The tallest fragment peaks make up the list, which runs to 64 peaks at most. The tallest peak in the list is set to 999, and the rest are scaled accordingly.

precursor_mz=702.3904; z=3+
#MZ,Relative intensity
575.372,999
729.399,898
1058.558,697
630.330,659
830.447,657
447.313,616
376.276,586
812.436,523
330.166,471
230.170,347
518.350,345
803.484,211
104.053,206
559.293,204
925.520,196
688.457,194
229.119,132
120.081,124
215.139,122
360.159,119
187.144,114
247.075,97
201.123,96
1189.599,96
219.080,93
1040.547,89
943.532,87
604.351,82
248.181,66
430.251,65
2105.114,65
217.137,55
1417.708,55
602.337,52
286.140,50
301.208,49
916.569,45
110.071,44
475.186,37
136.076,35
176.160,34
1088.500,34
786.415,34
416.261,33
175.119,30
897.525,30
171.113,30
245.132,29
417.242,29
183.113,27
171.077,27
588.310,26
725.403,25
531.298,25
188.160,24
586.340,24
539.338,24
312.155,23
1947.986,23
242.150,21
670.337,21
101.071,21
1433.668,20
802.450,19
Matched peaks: y4 at 575.372 | b5 at 729.399 | b8 at 1058.558 | b4 at 630.330 | b6 at 830.447 | y2 at 447.313 | y1 at 376.276 | b6-H2O at 812.436 | int TLD at 330.166 | cleaved tag at 230.170 | y3 at 518.350 | y6 at 803.484 | immonium M at 104.053 | b3 at 559.293 | b7-H2O at 925.520 | y5 at 688.457 | int LD at 229.119 | int TL at 215.139 | int LDM at 360.159 | int TL-CO at 187.144 | int DM at 247.075 | int VT at 201.123 | b9 at 1189.599 | int DM-CO at 219.080 | b8-H2O at 1040.547 | b7 at 943.532 | b2 at 430.251 | int ML-CO at 217.137 | b11 at 1417.708 | a4 at 602.337 | int DLG at 286.140 | b1 at 301.208 | y7 at 916.569 | int DMLD at 475.186 | int AV at 171.113 | int ML at 245.132 | int VT-H2O at 183.113 | a3 at 531.298 | int TLD-H2O at 312.155 | int LGA at 242.150 | a6 at 802.450
Call: [+229.1629]-AEEAVTLDMLDLGAAK[+229.1629]
How sure: almost certain
Modified residues: a TMT 6/10/11-plex tag on the N-terminus and a TMT 6/10/11-plex tag on K16
Elemental formula: C86[13C]8H159N19[15N]2O30S
Monoisotopic mass: 2104.1492 Da
Precursor error: +0.1 ppm
Matched intensity: 92%
Backbone bonds with an ion: 15 of 15
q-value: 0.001
Protein's organism: Homo sapiens
Residues the ladder does not order: none

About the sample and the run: In terms of species, the sample is from Homo sapiens. Sample conditions: material: esophageal biopsy; multiplexed: Barrett's esophagus, paired adjacent normal and non-Barrett's control biopsies. Peptides were generated by digestion with trypsin. MS used: Q Exactive HF-X. Note that fragments of known charge are reported as if singly charged.